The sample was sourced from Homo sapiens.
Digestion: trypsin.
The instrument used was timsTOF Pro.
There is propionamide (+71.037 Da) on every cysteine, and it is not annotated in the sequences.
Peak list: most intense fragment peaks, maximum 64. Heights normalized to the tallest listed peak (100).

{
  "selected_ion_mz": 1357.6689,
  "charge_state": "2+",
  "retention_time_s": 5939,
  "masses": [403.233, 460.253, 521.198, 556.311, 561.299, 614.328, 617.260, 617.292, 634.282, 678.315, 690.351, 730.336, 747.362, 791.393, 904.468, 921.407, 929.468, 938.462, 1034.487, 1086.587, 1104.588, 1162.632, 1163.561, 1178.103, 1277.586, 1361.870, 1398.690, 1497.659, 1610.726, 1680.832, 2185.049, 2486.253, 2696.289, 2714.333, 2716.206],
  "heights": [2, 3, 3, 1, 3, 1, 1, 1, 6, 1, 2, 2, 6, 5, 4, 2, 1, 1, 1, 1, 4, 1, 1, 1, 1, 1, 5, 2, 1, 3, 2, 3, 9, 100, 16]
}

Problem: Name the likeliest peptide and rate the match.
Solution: NDYQLICIQDGYLSLLTETGEVR
Probability correct: 99%

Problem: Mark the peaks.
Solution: 403.233 -> y3 +EVR | 460.253 -> y4 +G | 561.299 -> y5 +T | 690.351 -> y6 +E | 791.393 -> y7 +T | 904.468 -> y8 +L | 1104.588 -> y10 +SL | 1680.832 -> y15 | 521.198 -> b4 | 634.282 -> b5 +L | 747.362 -> b6 +I | 921.407 -> b7 +C | 1034.487 -> b8 +I | 1277.586 -> b10 +QD | 1497.659 -> b12 +GY | 1610.726 -> b13 +L | 1086.587 -> y10-H2O | 617.260 -> b5-NH3 | 730.336 -> b6-NH3 | 2714.333 -> p

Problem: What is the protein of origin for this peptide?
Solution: Eukaryotic translation initiation factor 5A-2 (EIF5A2, Q9GZV4), residues 87 to 109.

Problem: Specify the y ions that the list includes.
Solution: y3, y4, y5, y6, y7, y8, y10 and y15.

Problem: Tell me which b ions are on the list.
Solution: b4, b5, b6, b7, b8, b10, b12 and b13.